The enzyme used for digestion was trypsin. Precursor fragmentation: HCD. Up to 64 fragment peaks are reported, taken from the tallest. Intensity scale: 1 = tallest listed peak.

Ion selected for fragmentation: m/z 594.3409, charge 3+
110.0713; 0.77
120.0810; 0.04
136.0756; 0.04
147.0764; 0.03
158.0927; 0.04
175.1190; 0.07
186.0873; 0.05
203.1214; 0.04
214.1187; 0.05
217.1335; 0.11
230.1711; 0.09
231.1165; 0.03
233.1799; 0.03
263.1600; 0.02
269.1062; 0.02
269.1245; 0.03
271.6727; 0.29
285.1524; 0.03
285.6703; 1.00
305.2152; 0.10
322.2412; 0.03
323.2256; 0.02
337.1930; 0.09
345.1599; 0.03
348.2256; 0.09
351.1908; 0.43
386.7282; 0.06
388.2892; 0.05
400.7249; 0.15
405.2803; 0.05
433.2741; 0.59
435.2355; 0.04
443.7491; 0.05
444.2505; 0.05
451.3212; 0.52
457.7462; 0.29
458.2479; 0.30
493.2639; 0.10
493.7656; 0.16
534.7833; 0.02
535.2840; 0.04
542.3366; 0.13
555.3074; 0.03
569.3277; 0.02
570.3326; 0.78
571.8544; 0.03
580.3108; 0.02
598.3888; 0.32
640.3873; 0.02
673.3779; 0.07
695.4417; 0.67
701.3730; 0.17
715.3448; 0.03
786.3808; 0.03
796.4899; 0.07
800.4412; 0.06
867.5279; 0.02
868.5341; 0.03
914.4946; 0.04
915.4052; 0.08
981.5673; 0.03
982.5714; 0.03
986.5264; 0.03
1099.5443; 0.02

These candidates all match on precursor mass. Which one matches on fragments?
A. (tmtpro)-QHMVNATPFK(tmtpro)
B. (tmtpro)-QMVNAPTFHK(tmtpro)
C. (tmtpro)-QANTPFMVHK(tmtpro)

Answer A: (tmtpro)-QHMVNATPFK(tmtpro).

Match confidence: 99%
Fragment annotation: 110.07 is imm. H | 120.08 is imm. F | 158.09 is internal NA-CO | 186.09 is internal NA | 203.12 is internal MV-CO | 214.12 is internal VN | 231.12 is internal MV | 269.11 is internal HM | 285.67 is b2++ | 305.22 is cleaved tag | 345.16 is internal MVN | 348.23 is y3++ | 351.19 is b3++ | 400.72 is b4++ | 405.28 is a1 | 433.27 is b1 | 451.32 is y1 | 457.75 is b5++ | 458.25 is b5++ isotope | 493.26 is b6++ | 534.78 is b7-H2O++ | 542.34 is a2 | 570.33 is b2 | 598.39 is y2 | 673.38 is a3 | 695.44 is y3 | 701.37 is b3 | 796.49 is y4 | 800.44 is b4 | 867.53 is y5 | 868.53 is y5 isotope | 981.57 is y6 | 982.57 is y6 isotope